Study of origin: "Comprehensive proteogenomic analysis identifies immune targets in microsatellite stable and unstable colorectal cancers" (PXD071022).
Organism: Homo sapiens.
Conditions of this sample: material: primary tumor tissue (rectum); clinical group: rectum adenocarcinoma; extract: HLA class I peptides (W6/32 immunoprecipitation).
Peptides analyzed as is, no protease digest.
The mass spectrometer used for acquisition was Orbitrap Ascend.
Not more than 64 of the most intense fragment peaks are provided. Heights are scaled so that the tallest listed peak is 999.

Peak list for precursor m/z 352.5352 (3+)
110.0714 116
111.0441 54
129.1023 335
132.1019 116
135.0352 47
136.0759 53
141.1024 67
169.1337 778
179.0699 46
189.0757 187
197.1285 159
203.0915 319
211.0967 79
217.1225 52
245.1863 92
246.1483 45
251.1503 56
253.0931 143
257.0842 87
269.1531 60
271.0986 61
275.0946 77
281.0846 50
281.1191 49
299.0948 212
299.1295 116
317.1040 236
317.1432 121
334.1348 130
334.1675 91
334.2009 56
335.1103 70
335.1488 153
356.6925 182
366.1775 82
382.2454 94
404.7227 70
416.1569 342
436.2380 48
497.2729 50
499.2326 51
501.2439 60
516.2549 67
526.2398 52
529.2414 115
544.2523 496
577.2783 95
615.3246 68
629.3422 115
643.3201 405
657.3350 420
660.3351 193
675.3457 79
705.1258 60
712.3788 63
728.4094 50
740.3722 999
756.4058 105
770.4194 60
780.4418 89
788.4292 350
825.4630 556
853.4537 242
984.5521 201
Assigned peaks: Imm-H at 110.0714, y1 at 132.1019, Imm-Y at 136.0759, a2 at 141.1024, y2 at 245.1863, y3 at 382.2454, y4 at 497.2729, y5 at 660.3351, y6-H2O at 770.4194, y6 at 788.4292, y8 at 984.5521
Best match: APVKYDHIL (0.99)
Mods: none
Molecular formula: C50H78N12O13
Theoretical neutral mass: 1054.5811 Da
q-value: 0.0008
From protein: Protein salvador homolog 1 (SAV1, Q9H4B6)
Protein's organism: Homo sapiens
Measured neutral mass: 1054.584 Da